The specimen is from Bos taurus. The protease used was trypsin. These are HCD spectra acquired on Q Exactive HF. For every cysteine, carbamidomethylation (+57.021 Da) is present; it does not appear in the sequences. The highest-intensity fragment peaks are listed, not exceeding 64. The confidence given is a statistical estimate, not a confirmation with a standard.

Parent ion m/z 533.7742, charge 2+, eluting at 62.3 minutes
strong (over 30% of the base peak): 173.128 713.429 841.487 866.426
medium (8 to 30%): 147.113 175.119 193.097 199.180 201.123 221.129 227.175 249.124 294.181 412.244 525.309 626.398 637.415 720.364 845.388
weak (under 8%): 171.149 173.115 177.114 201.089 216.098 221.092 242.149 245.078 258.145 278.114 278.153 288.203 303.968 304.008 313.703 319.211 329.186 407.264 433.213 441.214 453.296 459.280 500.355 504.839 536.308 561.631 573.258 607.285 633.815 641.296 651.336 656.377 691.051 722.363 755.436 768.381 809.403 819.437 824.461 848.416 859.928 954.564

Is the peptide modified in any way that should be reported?
No modifications to list.

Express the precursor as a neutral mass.
Neutral mass: 1065.534 Da; formula: (m/z − 1.00728) × 2.

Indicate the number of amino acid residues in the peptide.
10 residues in total.

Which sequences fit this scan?
1. SLGSADELFK | 99%

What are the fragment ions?
147.113,y1
294.181,y2
407.264,y3
536.308,y4
651.336,y5
809.403,y7
866.426,y8
201.123,b2
258.145,b3
848.416,y8-H2O
173.128,a2
216.098,int GSA
Another precursor seems to contribute: GYGFAEYMK (2+, m/z 533.24): b2 221.092, b3 278.114, y2 278.153, y3 441.214, y5 641.296, y7 845.388